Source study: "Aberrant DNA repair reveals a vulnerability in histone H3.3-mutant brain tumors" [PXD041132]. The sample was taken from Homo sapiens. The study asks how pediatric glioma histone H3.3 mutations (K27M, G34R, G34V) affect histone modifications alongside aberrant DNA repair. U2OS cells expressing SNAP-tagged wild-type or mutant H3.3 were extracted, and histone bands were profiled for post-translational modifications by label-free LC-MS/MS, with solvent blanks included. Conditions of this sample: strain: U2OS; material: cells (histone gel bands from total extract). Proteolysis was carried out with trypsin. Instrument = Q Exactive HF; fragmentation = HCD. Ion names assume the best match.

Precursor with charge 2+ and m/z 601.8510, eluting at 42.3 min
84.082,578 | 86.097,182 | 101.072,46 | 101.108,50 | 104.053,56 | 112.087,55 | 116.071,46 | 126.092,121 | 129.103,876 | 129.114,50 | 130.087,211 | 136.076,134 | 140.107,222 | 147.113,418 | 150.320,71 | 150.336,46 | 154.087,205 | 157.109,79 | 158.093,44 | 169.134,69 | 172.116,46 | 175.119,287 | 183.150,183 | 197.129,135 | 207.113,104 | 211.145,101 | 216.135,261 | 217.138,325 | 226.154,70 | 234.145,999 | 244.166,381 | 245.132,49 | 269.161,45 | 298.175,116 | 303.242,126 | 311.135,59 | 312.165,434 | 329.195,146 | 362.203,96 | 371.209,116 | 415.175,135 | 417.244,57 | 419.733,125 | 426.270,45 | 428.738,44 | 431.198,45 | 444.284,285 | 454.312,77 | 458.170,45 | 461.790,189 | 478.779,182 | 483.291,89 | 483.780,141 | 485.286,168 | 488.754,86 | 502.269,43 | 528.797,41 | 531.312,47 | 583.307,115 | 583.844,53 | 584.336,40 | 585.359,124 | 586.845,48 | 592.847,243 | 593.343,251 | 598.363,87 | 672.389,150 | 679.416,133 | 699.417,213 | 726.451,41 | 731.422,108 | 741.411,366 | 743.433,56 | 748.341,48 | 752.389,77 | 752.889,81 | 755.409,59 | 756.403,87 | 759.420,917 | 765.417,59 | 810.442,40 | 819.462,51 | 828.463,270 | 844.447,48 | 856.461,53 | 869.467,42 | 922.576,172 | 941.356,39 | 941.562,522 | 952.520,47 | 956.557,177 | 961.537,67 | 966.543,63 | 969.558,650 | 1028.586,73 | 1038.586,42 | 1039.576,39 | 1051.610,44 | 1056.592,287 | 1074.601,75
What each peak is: 84.08: immonium K-NH3, 86.10: immonium L/I, 101.11: immonium K, 104.05: immonium M, 112.09: immonium R-NH3, 129.10: y_1-H2O, 129.11: a_1, 130.09: y_1-NH3, 147.11: y_1, 183.15: int PL-CO, 211.15: int PL, 216.14: y_2-H2O, 217.14: int IM-CO, 234.15: y_2, 245.13: int IM, 298.18: int SPL, 371.21: b_6-H2O++, 419.73: b_7-H2O++, 426.27: y_4-H2O, 428.74: b_7++, 444.28: y_4, 454.31: b_3, 485.29: b_8++, 528.80: b_9++, 531.31: y_5, 585.36: b_4, 592.85: p-H2O++, 593.34: p-NH3++, 672.39: b_5, 731.42: a_6, 741.41: b_6-H2O, 759.42: b_6, 844.45: y_8-H2O, 856.46: b_7, 941.56: a_8, 952.52: b_8-NH3, 969.56: b_8, 1028.59: y_9-H2O, 1038.59: b_9-H2O, 1039.58: b_9-NH3, 1056.59: b_9
ID: RK[Propionyl]IMSSPLSK
Confidence: 90%
Monoisotopic mass: 1201.6853 Da
Precursor mass error: +1.8 ppm
Intensity explained: 60%
Cleavages seen: 7 of 9
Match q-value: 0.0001
Stretches of unproven order: R1-I3